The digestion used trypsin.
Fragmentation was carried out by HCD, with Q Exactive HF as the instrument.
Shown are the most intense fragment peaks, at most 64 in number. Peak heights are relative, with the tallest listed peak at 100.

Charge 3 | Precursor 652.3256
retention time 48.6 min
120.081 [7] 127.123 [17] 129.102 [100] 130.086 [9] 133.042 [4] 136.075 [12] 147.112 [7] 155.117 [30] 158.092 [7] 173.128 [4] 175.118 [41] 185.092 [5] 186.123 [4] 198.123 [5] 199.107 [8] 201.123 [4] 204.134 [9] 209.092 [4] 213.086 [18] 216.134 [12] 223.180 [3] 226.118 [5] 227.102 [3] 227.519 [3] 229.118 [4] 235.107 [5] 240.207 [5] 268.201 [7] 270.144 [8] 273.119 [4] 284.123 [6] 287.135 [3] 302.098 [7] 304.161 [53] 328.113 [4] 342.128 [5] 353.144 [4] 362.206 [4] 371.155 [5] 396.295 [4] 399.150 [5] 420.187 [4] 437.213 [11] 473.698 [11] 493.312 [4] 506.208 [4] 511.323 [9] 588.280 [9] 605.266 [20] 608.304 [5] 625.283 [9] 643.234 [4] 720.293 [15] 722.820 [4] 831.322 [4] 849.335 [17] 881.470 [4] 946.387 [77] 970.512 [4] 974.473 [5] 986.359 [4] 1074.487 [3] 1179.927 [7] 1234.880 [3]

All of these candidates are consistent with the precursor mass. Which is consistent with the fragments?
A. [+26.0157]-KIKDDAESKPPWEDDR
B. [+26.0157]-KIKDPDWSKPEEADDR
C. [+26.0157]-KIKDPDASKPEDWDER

C

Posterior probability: 85%
Marked peaks:
127.123	a1
155.117	b1
158.092	y1-NH3
175.118	y1
185.092	int. DP-CO
198.123	int. SK-H2O
199.107	int. PE-CO
209.092	int. PE-H2O
213.086	int. DP
216.134	int. SK
227.102	int. PE
240.207	a2
268.201	b2
284.123	int. PDA
287.135	y2-NH3
304.161	y2
328.113	int. DPD
342.128	int. PED
362.206	b6²⁺
371.155	int. PDAS
396.295	b3
399.150	int. DPDA
473.698	y7²⁺
493.312	b4-H2O
511.323	b4
605.266	y4
643.234	int. PEDWD
720.293	y5
722.820	y12²⁺
831.322	y6-H2O
849.335	y6
881.470	b8
946.387	y7
1074.487	y8